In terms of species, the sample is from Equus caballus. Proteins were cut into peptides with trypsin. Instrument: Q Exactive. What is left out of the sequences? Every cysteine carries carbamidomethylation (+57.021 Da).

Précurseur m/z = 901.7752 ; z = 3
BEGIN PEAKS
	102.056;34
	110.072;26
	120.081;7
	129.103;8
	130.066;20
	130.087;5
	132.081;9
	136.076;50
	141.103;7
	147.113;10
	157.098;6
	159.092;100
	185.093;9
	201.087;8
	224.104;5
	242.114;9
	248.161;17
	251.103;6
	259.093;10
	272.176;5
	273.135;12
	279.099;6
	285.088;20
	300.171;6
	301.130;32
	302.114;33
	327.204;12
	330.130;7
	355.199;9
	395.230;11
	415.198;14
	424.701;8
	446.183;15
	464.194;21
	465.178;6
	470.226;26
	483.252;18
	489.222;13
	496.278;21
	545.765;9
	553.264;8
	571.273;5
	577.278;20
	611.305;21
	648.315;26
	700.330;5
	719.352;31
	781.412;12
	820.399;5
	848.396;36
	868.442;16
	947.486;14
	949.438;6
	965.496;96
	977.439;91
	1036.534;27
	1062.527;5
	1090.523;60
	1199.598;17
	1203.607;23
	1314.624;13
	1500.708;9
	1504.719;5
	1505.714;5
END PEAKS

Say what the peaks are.
immonium W (159.09), y9 (965.50), b8 (977.44), b9 (1090.52), immonium Y (136.08), b7 (848.40), immonium E (102.06), int(WD) (302.11), b2 (301.13), b6 (719.35), y10 (1036.53), immonium H (110.07), int(PSGID) (470.23), b5 (648.32), b10 (1203.61), y4 (496.28), y5 (611.31), b3 (464.19), b4 (577.28), y9 2+ (483.25), y11 (1199.60), y2 (248.16), y8 (868.44), b3-H2O (446.18), int(IWD) (415.20), y9-H2O (947.49), y12 (1314.62), b8 2+ (489.22), a2 (273.14), y7 (781.41), y3 (395.23), y1 (147.11), int(EE) (259.09), int(PS) (185.09), int(PSGI) (355.20), y13 (1500.71), b9 2+ (545.77), int(PSG) (242.11), int(AE) (201.09), y1-H2O (129.10), b7 2+ (424.70), immonium F (120.08), int(AEE) (330.13), int(PS-CO) (157.10), int(DY-CO) (251.10), int(IW) (300.17), int(DY) (279.10), a8 (949.44), int(WDY) (465.18), b12 13C (1505.71), b12 (1504.72), int(PSGIDT) (571.27), y1-NH3 (130.09), int(PSG-H2O) (224.10), int(IW-CO) (272.18), a7 (820.40), a9 (1062.53)

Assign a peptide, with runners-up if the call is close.
HYYIAAEEIIWDYAPSGIDTFTK
How sure: near certain, 99%

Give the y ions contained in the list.
y1, y2, y3, y4, y5, y7, y8, y9, y10, y11, y12 and y13.

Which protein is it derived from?
Ceruloplasmin (CP, F6PQ46), residues 372 to 394.

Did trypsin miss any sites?
It has none.